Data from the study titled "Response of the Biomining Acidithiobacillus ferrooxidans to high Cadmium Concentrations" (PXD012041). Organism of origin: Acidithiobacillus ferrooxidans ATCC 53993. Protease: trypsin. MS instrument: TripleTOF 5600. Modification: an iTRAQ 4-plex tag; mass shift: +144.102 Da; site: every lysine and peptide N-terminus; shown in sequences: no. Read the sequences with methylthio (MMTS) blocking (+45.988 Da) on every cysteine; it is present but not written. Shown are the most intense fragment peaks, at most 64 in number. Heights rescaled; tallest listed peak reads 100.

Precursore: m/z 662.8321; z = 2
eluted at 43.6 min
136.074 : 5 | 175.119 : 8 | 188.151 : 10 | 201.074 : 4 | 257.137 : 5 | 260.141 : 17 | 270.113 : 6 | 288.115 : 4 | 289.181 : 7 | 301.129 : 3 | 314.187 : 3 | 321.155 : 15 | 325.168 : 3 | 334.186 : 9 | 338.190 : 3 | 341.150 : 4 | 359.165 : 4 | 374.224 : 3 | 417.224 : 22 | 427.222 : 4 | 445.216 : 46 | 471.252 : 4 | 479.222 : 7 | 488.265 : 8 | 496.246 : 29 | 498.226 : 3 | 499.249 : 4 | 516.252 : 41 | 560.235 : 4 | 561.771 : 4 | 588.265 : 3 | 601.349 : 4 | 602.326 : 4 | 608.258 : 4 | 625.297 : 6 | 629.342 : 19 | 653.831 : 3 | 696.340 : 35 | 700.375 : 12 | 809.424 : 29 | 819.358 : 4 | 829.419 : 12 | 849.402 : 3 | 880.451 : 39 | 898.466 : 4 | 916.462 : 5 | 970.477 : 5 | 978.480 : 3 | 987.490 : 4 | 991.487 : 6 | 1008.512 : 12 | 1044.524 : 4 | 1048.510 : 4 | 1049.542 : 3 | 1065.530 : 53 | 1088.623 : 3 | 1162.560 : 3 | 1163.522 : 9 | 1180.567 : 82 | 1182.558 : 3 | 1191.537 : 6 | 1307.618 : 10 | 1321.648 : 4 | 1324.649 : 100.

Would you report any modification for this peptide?
No, none.

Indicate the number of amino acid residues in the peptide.
Its length is 11 residues.

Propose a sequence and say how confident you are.
DGQALAESAYR - secure

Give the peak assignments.
175.12  y1
496.25  y4
625.30  y5
696.34  y6
809.42  y7
880.45  y8
1008.51  y9
1065.53  y10
260.14  b1
445.22  b3
516.25  b4
629.34  b5
700.38  b6
829.42  b7
916.46  b8
987.49  b9
321.16  y2-NH3
479.22  y4-NH3
608.26  y5-NH3
991.49  y9-NH3
1048.51  y10-NH3
970.48  b9-NH3
417.22  a3
653.83  prec-H2O++
136.07  imm. Y

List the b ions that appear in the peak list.
b1, b3, b4, b5, b6, b7, b8 and b9.

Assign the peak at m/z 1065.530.
The signal at m/z 1065.530 corresponds to y10, namely the last 10 residues (GQALAESAYR), charge 1+.

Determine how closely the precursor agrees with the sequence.
Calc. m/z 662.8343, error -3.3 ppm.